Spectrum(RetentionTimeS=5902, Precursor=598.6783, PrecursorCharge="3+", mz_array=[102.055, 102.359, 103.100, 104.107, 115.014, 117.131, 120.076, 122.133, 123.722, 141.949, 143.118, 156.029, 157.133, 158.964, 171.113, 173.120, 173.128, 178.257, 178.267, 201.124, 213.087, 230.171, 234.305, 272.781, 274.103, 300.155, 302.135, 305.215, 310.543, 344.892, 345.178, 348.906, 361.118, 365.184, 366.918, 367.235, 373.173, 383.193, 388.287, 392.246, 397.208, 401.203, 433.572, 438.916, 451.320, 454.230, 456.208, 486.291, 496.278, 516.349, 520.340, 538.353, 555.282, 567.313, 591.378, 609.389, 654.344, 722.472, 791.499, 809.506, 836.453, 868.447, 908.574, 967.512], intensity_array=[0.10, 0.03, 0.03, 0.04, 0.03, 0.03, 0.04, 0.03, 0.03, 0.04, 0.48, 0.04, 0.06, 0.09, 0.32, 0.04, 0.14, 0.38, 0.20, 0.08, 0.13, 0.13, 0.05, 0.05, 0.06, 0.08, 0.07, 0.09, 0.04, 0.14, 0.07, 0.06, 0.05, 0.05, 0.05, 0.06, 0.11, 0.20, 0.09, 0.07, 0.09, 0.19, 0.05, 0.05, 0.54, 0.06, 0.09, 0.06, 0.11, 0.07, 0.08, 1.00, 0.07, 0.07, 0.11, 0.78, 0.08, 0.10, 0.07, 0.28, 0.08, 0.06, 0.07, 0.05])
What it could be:
1. GLETIASDVVSLASK[TMTpro] [99%]
PTMs: a TMTpro tag on K15
Elemental formula: C72[13C]7H137N17[15N]2O27
Precursor mass error: +1.3 ppm
Intensity explained: 66%
Bonds covered: 9 of 14
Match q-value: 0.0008
Measured neutral mass: 1793.013 Da
Annotated peaks: 538.35 (y2) | 609.39 (y3) | 451.32 (y1) | 143.12 (a2) | 171.11 (b2) | 809.51 (y5) | 383.19 (b4-H2O) | 401.20 (b4) | 173.13 (int(SL-CO)) | 496.28 (b5-H2O) | 591.38 (y3-H2O) | 373.17 (int(ASDV)) | 722.47 (y4) | 102.06 (E immonium) | 305.22 (cleaved tag) | 520.34 (y2-H2O) | 654.34 (b7-H2O) | 201.12 (int(SL)) | 300.16 (b3) | 908.57 (y6) | 302.14 (int(SDV)) | 567.31 (b6-H2O) | 791.50 (y5-H2O) | 274.10 (int(ASD)) | 868.45 (b9-H2O) | 967.51 (b10-H2O)

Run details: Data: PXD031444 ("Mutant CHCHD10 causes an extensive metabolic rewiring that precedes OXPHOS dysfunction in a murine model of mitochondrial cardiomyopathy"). The sample originates from Mus musculus. Proteolysis: trypsin. Mass spectrometer Orbitrap Fusion Lumos, fragmentation HCD.